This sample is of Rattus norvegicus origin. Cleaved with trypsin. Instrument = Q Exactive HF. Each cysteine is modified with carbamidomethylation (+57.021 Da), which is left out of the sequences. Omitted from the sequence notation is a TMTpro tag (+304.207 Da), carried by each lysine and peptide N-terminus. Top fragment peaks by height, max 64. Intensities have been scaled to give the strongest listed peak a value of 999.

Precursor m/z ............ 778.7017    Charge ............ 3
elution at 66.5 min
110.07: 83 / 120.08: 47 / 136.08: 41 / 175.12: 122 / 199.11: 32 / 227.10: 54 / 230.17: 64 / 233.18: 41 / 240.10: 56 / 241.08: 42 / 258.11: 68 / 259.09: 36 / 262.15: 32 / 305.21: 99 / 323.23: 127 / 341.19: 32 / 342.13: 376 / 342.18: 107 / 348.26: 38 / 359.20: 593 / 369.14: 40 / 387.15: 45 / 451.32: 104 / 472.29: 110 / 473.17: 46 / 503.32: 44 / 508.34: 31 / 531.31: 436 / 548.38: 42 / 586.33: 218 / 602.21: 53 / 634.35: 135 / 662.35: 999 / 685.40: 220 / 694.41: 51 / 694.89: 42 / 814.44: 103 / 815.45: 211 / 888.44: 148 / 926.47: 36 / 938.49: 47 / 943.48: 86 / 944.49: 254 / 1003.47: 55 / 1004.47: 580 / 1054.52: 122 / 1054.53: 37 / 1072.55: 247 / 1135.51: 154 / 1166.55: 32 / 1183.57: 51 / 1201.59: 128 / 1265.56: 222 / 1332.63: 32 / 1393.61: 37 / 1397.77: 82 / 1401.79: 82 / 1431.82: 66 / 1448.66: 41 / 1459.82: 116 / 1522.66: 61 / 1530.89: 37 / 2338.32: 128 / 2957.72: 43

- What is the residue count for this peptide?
  17 residues long.

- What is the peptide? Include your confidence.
  PEMPEDMEQEEVNIPSR
Est. probability: 99%

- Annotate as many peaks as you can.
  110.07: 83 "unknown" / 120.08: 47 "unknown" / 136.08: 41 "unknown" / 175.12: 122 "y1" / 199.11: 32 "internal PE-CO" / 227.10: 54 "internal PE" / 230.17: 64 "unknown" / 233.18: 41 "unknown" / 240.10: 56 "internal EQ-H2O" / 241.08: 42 "internal EE-H2O" / 258.11: 68 "internal EQ" / 259.09: 36 "internal EE" / 262.15: 32 "y2" / 305.21: 99 "intact tag" / 323.23: 127 "unknown" / 341.19: 32 "y3-H2O" / 342.13: 376 "internal PED" / 342.18: 107 "y3-NH3" / 348.26: 38 "unknown" / 359.20: 593 "y3" / 369.14: 40 "internal EQE-H2O" / 387.15: 45 "internal EQE" / 451.32: 104 "unknown" / 472.29: 110 "y4" / 473.17: 46 "internal MPED" / 503.32: 44 "a2" / 508.34: 31 "unknown" / 531.31: 436 "b2" / 548.38: 42 "unknown" / 586.33: 218 "y5" / 602.21: 53 "internal PEDME" / 634.35: 135 "a3" / 662.35: 999 "b3" / 685.40: 220 "y6" / 694.41: 51 "unknown" / 694.89: 42 "unknown" / 814.44: 103 "y7" / 815.45: 211 "unknown" / 888.44: 148 "b5" / 926.47: 36 "unknown" / 938.49: 47 "unknown" / 943.48: 86 "y8" / 944.49: 254 "unknown" / 1003.47: 55 "b6" / 1004.47: 580 "unknown" / 1054.52: 122 "y9-NH3" / 1054.53: 37 "unknown" / 1072.55: 247 "unknown" / 1135.51: 154 "unknown" / 1166.55: 32 "unknown" / 1183.57: 51 "unknown" / 1201.59: 128 "unknown" / 1265.56: 222 "unknown" / 1332.63: 32 "unknown" / 1393.61: 37 "unknown" / 1397.77: 82 "unknown" / 1401.79: 82 "unknown" / 1431.82: 66 "unknown" / 1448.66: 41 "unknown" / 1459.82: 116 "unknown" / 1522.66: 61 "unknown" / 1530.89: 37 "unknown" / 2338.32: 128 "unknown" / 2957.72: 43 "unknown"

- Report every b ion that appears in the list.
  b2, b3, b5 and b6.

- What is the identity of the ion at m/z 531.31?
  m/z 531.31 is due to b2, that is, the first 2 residues (PE), charge 1+.